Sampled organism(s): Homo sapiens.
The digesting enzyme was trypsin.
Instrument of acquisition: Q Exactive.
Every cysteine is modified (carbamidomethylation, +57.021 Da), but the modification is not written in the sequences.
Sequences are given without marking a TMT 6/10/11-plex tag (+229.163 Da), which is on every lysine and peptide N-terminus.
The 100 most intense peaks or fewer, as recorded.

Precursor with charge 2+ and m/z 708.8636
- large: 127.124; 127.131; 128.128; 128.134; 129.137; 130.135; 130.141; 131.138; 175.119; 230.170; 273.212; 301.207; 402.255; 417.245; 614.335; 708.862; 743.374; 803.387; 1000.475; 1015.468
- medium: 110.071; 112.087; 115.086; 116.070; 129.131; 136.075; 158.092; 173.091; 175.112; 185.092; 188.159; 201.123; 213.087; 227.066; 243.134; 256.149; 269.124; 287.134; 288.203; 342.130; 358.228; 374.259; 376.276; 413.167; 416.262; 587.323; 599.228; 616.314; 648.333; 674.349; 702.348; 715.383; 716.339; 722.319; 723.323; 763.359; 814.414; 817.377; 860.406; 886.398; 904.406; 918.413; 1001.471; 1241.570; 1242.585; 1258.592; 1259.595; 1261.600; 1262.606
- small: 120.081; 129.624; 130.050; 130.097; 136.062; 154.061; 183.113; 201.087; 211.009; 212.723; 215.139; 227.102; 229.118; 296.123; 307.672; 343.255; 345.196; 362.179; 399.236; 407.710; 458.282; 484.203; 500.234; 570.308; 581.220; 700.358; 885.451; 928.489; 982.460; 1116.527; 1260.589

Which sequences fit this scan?
ATPDEAADLER (99%)

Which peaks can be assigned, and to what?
[(112.087, "immonium R-NH3"), (127.124, "reporter ion"), (127.131, "reporter ion"), (128.128, "reporter ion"), (128.134, "reporter ion"), (129.131, "reporter ion"), (129.137, "reporter ion"), (130.135, "reporter ion"), (130.141, "reporter ion"), (131.138, "reporter ion"), (158.092, "y1-NH3+"), (173.091, "EA-CO internal"), (175.119, "y1+"), (185.092, "PD-CO internal"), (201.087, "EA internal"), (201.123, "DL-CO internal"), (213.087, "PD internal"), (215.139, "LE-CO internal"), (229.118, "DL internal"), (230.170, "intact tag"), (243.134, "LE internal"), (273.212, "a1+"), (287.134, "y2-NH3+"), (301.207, "b1+"), (342.130, "PDE internal"), (374.259, "a2+"), (399.236, "y3-H2O+"), (402.255, "b2+"), (413.167, "PDEA internal"), (417.245, "y3+"), (484.203, "PDEAA internal"), (599.228, "PDEAAD internal"), (614.335, "b4+"), (674.349, "y6+"), (708.862, "precursor++"), (715.383, "a5+"), (743.374, "b5+"), (803.387, "y7+"), (814.414, "b6+"), (885.451, "b7+"), (918.413, "y8+"), (982.460, "b8-H2O+"), (1000.475, "b8+"), (1001.471, "b8+ M+1"), (1015.468, "y9+")]

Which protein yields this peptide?
Palmitoyltransferase ZDHHC14 (ZDHHC14, Q8IZN3), residues 123 to 133.

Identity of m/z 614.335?
m/z 614.335 is due to b4+, that is, the first 4 residues (ATPD), charge 1+.

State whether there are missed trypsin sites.
It has none.

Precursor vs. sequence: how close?
That is an error of +2.2 ppm, since the calculated m/z is 708.8620.